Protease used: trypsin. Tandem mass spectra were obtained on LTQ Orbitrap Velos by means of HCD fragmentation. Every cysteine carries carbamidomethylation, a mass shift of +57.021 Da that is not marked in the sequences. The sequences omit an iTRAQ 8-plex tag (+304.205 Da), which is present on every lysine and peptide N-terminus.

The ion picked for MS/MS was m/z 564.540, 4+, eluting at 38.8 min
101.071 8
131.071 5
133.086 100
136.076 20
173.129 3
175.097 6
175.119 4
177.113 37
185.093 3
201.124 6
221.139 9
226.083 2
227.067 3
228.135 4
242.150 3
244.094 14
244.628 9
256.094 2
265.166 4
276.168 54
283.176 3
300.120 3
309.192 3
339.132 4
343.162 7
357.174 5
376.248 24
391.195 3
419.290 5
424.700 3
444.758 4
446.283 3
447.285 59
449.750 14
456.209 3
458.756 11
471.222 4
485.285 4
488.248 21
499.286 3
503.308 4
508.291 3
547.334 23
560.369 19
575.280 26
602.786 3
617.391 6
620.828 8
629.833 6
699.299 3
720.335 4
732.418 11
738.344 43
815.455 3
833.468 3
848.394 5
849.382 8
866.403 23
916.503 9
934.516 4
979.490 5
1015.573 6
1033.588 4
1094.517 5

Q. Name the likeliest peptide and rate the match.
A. AAIGDTTVQDIQYSPDTR
Estimated confidence: almost certain, 99%

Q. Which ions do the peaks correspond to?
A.
y_1+ 175.119
y_2+ 276.168
y_3+ 391.195
y_4+ 488.248
y_4++ 244.628
y_5+ 575.280
y_6+ 738.344
y_7+ 866.403
y_8+ 979.490
y_9+ 1094.517
y_15++ 848.394
b_1+ 376.248
b_2+ 447.285
b_3+ 560.369
b_4+ 617.391
b_5+ 732.418
b_6+ 833.468
b_7+ 934.516
b_8+ 1033.588
y_4-NH3+ 471.222
y_6-H2O+ 720.335
y_7-NH3+ 849.382
y_7-H2O++ 424.700
y_10-H2O++ 602.786
b_6-H2O+ 815.455
b_7-H2O+ 916.503
b_8-H2O+ 1015.573
a_2+ 419.290
internal TV-CO 173.129
internal SP 185.093
internal TV 201.124
internal VQ 228.135
internal IQ 242.150
internal QD 244.094
internal SPD 300.120
internal VQD 343.162
internal QDI 357.174
immonium Q 101.071
immonium Y 136.076

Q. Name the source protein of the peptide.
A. Phenazine biosynthesis-like domain-containing protein (Pbld, Q68G31, Rattus norvegicus), residues 142 to 159 (not unique: other genes encoding it, 1).